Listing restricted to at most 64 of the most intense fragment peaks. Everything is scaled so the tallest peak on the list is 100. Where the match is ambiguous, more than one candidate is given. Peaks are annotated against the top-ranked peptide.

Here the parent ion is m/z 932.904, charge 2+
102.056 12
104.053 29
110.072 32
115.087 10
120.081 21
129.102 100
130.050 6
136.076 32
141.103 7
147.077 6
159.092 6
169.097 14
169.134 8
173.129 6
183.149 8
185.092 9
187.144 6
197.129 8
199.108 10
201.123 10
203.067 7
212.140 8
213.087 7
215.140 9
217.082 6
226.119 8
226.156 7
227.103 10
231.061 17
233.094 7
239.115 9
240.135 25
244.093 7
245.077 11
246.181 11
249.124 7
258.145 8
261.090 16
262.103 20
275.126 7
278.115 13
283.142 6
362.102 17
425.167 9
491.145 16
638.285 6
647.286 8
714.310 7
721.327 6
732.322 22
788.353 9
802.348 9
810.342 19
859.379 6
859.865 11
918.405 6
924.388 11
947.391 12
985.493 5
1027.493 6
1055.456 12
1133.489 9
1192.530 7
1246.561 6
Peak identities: {"y2": 262.103, "y3": 425.167, "y6": 810.342, "y7": 947.391, "y8": 1133.489, "y9": 1246.561, "b2": 231.061, "b3": 362.102, "b4": 491.145, "b6": 732.322, "b7": 918.405, "b8": 1055.456, "b9": 1192.530, "b10++": 647.286, "b12++": 802.348, "b13++": 859.379, "y1-H2O": 130.050, "y2-H2O": 244.093, "y2-NH3": 245.077, "b6-H2O": 714.310, "b10-H2O++": 638.285, "a2": 203.067, "prec-NH3++": 924.388, "internal ME-CO": 233.094, "internal HT": 239.115, "internal EK-H2O": 240.135, "internal TF": 249.124, "internal EK": 258.145, "internal ME": 261.090, "internal HH": 275.126, "internal YN": 278.115, "E immonium": 102.056, "M immonium": 104.053, "H immonium": 110.072, "F immonium": 120.081, "Y immonium": 136.076, "W immonium": 159.092}
Call: DDMEKIWHHTFYNE
Confidence in the match: 0.99
Modified residues: none
Formula: C84H113N21O26S
Monoisotopic mass: 1863.7886 Da
Matched intensity: 60%
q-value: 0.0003
Residues whose order the peaks leave open: none

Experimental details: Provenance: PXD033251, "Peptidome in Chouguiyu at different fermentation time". Taxonomy: Siniperca chuatsi. Experimental condition: material: fermented fish (Chouguiyu); treatment: spontaneous fermentation; time: 8 days fermentation; extract: peptide extract (0.01 M HCl, ethanol deproteinised). No protease was used to prepare these peptides. Fragment spectra were generated by HCD and measured on Q Exactive HF.